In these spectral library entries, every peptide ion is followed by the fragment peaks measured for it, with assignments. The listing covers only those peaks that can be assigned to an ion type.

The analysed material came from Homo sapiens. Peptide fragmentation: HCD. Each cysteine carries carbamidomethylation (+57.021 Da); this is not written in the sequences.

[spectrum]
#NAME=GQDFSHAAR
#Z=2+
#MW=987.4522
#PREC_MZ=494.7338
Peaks
m/z 803.379, intensità 100 (y7)
m/z 541.284, intensità 89 (y5)
m/z 688.352, intensità 58 (y6)
m/z 454.251, intensità 50 (y4)
m/z 186.087, intensità 44 (b2)
m/z 317.193, intensità 44 (y3)
m/z 169.061, intensità 31 (b2-NH3)
m/z 284.088, intensità 28 (b3-NH3)
m/z 457.708, intensità 27 (y8-NH3^2)
m/z 120.081, intensità 26 (immonium F)
m/z 301.114, intensità 25 (b3)
m/z 175.119, intensità 25 (y1)
m/z 227.629, intensità 18 (y4^2)
m/z 271.146, intensità 16 (y5^2)
m/z 246.156, intensità 15 (y2)
m/z 235.108, intensità 13 (internal-FS)
m/z 110.071, intensità 12 (immonium H)
m/z 344.679, intensità 11 (y6^2)
m/z 402.193, intensità 10 (y7^2)
m/z 786.352, intensità 9 (y7-NH3)
m/z 523.273, intensità 8 (y5-H2O)
m/z 524.255, intensità 7 (y5-NH3)
m/z 225.098, intensità 7 (internal-SH)
m/z 158.092, intensità 7 (a2)
m/z 486.219, intensità 6 (p-NH3^2)
m/z 244.092, intensità 5 (internal-QD)
Confidence: 99%

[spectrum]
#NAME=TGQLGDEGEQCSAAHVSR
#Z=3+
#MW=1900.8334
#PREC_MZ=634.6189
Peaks
m/z 287.135, intensità 100 (b3)
m/z 887.415, intensità 83 (y8)
m/z 498.278, intensità 69 (y4)
m/z 727.385, intensità 66 (y7)
m/z 262.151, intensità 64 (y2)
m/z 175.119, intensità 57 (y1)
m/z 569.316, intensità 51 (y5)
m/z 1015.475, intensità 46 (y9)
m/z 361.220, intensità 44 (y3)
m/z 640.353, intensità 43 (y6)
m/z 159.077, intensità 41 (b2)
m/z 186.087, intensità 31 (internal-GQ)
m/z 499.727, intensità 26 (y9-NH3^2)
m/z 601.273, intensità 19 (y11^2)
m/z 158.093, intensità 19 (y1-NH3)
m/z 656.787, intensità 19 (y12-H2O^2)
m/z 187.071, intensità 19 (internal-EG)
m/z 1201.539, intensità 17 (y11)
Confidence: 99%

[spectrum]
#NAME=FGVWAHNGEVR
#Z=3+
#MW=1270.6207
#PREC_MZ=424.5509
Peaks
m/z 120.082, intensità 100 (immonium F)
m/z 356.182, intensità 25 (y6^2)
m/z 159.093, intensità 25 (immonium W)
m/z 574.298, intensità 24 (y5)
m/z 711.358, intensità 23 (y6)
m/z 782.395, intensità 21 (y7)
m/z 484.742, intensità 21 (y8^2)
m/z 562.787, intensità 18 (y10^2)
m/z 274.189, intensità 16 (y2)
m/z 175.120, intensità 15 (y1)
m/z 391.701, intensità 14 (y7^2)
m/z 110.072, intensità 12 (immonium H)
m/z 205.099, intensità 11 (b2)
m/z 476.228, intensità 11 (y8-NH3^2)
m/z 460.256, intensità 10 (y4)
m/z 177.103, intensità 6 (a2)
m/z 343.177, intensità 5 (internal-GVW)
m/z 534.277, intensità 5 (y9^2)
m/z 968.476, intensità 4 (y8)
Confidence: 99%

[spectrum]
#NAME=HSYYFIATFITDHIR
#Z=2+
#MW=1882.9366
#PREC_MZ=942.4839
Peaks
m/z 425.265, intensità 100 (y3)
m/z 1073.582, intensità 72 (y9)
m/z 110.073, intensità 70 (immonium H)
m/z 225.100, intensità 63 (b2)
m/z 1186.666, intensità 47 (y10)
m/z 1002.531, intensità 45 (y8)
m/z 120.082, intensità 41 (immonium F)
m/z 1333.731, intensità 37 (y11)
m/z 136.077, intensità 34 (immonium Y)
m/z 933.976, intensità 27 (p-NH3^2)
m/z 551.230, intensità 15 (b4)
m/z 641.342, intensità 15 (y5)
m/z 370.154, intensità 14 (b3-H2O)
m/z 1659.836, intensità 13 (y13)
m/z 901.498, intensità 13 (y7)
m/z 175.121, intensità 13 (y1)
m/z 414.171, intensità 10 (internal-SYY)
m/z 388.165, intensità 9 (b3)
m/z 523.236, intensità 9 (a4)
m/z 680.284, intensità 9 (b5-H2O)
Confidence: 99%

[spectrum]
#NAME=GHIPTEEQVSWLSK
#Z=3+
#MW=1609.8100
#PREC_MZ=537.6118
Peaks
m/z 620.340, intensità 100 (y5)
m/z 308.172, intensità 81 (b3)
m/z 195.088, intensità 59 (b2)
m/z 719.405, intensità 56 (y6)
m/z 234.145, intensità 47 (y2)
m/z 347.228, intensità 37 (y3)
m/z 892.414, intensità 36 (b8)
m/z 635.315, intensità 32 (b6)
m/z 830.438, intensità 24 (y7-NH3)
m/z 488.259, intensità 21 (b5-H2O)
m/z 274.118, intensità 21 (internal-SW)
m/z 159.091, intensità 21 (immonium W)
m/z 533.310, intensità 20 (y4)
m/z 764.355, intensità 19 (b7)
m/z 847.465, intensità 16 (y7)
m/z 506.272, intensità 15 (b5)
m/z 147.113, intensità 13 (y1)
m/z 617.305, intensità 13 (b6-H2O)
m/z 387.202, intensità 11 (internal-SWL)
m/z 415.231, intensità 10 (y7-H2O^2)
m/z 585.254, intensità 10 (internal-PTEEQ)
m/z 129.103, intensità 9 (y1-H2O)
m/z 246.123, intensità 6 (internal-SW-CO)
m/z 216.134, intensità 5 (y2-H2O)
m/z 405.225, intensità 5 (b4)
m/z 373.677, intensità 5 (b7-H2O^2)
m/z 382.683, intensità 5 (b7^2)
m/z 130.087, intensità 5 (y1-NH3)
Confidence: 99%